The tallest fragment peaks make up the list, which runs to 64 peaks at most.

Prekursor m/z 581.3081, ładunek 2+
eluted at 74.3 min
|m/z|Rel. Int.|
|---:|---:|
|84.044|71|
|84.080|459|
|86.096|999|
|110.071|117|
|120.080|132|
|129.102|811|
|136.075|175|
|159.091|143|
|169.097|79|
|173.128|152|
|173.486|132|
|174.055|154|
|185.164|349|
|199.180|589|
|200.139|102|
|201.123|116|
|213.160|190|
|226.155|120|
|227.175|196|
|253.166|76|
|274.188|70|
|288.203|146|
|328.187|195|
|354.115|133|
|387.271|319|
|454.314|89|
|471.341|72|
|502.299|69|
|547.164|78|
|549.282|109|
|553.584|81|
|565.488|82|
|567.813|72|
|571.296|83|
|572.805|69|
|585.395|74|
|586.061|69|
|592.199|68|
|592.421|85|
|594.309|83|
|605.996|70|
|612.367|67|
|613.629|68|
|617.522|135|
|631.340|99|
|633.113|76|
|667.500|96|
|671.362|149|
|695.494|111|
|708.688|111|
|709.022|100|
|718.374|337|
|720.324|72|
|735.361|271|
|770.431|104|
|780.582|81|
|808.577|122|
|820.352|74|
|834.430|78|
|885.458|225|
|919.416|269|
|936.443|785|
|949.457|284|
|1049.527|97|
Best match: VLDVWNM[Oxidation]RL 0.99
Modified residues: oxidation on M7
Chemical formula: C52H84N14O14S
Calculated mass: 1160.6012 Da
Precursor mass error: +0.4 ppm
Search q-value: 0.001
Species: Homo sapiens
Observed mass: 1160.602 Da
Marked peaks:
mz,ion
288.203,y2 +RL
549.282,y4 +NM[Oxidation]
735.361,y5 +W
834.430,y6 +V
949.457,y7 +D
213.160,b2 +VL
328.187,b3 +D
671.362,y5-CH4SO
770.431,y6-CH4SO
885.458,y7-CH4SO
185.164,a2
86.096,imm L/I
159.091,imm W

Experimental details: Biological source: Homo sapiens. Sample details: run type: fraction series; strain: SK-N-MC expressing HLA-A*02:01; material: cells; health: Ewing sarcoma; treatment: interferon gamma; dose: 100 IU/mL; time: 24 h; extract: HLA class I peptides (bb7.2 immunoprecipitation); fraction: 9. A protease was not used on the sample before the peptides were measured. Recorded with HCD fragmentation (instrument: Orbitrap Fusion).